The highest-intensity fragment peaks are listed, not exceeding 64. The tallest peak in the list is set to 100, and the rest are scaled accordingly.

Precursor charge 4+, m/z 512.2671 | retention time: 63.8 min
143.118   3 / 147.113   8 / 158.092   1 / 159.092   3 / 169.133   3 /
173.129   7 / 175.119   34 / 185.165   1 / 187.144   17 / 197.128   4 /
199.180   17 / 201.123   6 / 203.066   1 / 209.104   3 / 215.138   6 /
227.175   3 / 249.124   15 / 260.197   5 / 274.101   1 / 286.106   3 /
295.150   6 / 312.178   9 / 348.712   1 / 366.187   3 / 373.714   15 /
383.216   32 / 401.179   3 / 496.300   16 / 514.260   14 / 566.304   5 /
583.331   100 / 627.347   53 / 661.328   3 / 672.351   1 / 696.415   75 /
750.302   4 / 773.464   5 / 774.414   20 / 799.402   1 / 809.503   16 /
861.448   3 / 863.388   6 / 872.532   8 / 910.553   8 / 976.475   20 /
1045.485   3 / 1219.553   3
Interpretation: IIREDFSDC[+57.0215]TIISIAHR
Confidence in the match: near certain
Modifications: carbamidomethylation on C9
Molecular formula: C88H144N26O28S
Precursor mass error: +1.4 ppm
Cleavages seen: 13 of 16
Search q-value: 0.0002
Residues the ladder does not order: R3-D5
Ion assignments:
158.092 y(1)-NH3
173.129 IS-CO internal
175.119 y(1)
187.144 TI-CO internal
197.128 TI-H2O internal
199.180 a(2)
201.123 IS internal
203.066 SD internal
209.104 AH internal
215.138 TI internal
227.175 b(2)
295.150 y(2)-NH3
312.178 y(2)
348.712 y(6)++
366.187 y(3)-NH3
383.216 y(3)
401.179 RED internal
496.300 y(4)
514.260 IRED internal
566.304 y(5)-NH3
583.331 y(5)
627.347 b(5)
696.415 y(6)
774.414 b(6)
809.503 y(7)
861.448 b(7)
910.553 y(8)
976.475 b(8)
1219.553 b(10)-H2O

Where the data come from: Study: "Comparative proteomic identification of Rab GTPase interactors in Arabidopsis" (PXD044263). The biological source of the sample is Arabidopsis thaliana. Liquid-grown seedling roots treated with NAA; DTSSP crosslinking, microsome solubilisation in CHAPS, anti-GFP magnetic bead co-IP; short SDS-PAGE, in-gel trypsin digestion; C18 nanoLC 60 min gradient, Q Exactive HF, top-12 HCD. Conditions of this sample: strain: Col-0; material: roots; treatment: naphthyl acetic acid; dose: 5 µM; time: 3 days after treatment (17 days growth); medium: 0.3x Murashige and Skoog, 1% sucrose, liquid; extract: anti-GFP co-immunoprecipitation of crosslinked microsomes. The digest was prepared with trypsin.